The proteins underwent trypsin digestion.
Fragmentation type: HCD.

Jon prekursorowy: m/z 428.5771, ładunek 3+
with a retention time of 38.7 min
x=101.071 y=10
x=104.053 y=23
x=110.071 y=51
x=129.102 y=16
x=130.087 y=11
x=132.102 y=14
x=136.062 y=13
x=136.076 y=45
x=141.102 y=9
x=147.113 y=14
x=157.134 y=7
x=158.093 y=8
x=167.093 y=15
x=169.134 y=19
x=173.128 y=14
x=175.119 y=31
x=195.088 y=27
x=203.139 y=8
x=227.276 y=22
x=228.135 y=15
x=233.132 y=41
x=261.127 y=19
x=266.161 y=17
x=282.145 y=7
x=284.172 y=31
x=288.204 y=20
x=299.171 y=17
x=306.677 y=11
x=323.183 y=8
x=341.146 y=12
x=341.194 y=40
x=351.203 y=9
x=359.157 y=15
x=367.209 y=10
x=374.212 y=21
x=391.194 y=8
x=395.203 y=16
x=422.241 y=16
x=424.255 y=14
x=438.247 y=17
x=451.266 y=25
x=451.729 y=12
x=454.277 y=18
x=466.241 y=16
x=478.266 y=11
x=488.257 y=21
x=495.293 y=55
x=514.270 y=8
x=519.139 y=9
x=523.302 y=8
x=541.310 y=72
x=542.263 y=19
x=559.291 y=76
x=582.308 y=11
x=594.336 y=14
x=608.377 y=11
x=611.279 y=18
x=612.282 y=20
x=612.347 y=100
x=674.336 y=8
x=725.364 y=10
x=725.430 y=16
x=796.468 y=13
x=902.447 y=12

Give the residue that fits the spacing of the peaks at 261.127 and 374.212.
The gap equals 113.085 and corresponds to leucine or isoleucine (L/I), which has a residue mass of 113.084.

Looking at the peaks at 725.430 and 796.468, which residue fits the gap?
With a residue mass of 71.037, alanine (A) matches the gap of 71.038.

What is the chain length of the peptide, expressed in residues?
Residues: 12.

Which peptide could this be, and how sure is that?
M(+15.99)LLNALASLGHK
Estimated confidence: 99%

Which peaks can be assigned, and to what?
immonium M: 104.05
immonium H: 110.07
y1-H2O: 129.10
y1-NH3: 130.09
y1: 147.11
int(GH-CO): 167.09
int(GH): 195.09
int(LN): 228.14
a2: 233.13
b2: 261.13
y2-H2O: 266.16
y2: 284.17
int(LNA): 299.17
y6^2: 306.68
y3-H2O: 323.18
y3: 341.19
b3: 374.21
int(SLGH): 395.20
b4-CH4SO: 424.26
y4: 454.28
b4: 488.26
b5-CH4SO: 495.29
y5-H2O: 523.30
y5: 541.31
b5-NH3: 542.26
b5: 559.29
y6-H2O: 594.34
b6-CH4SO: 608.38
y6: 612.35
y7: 725.43
y8: 796.47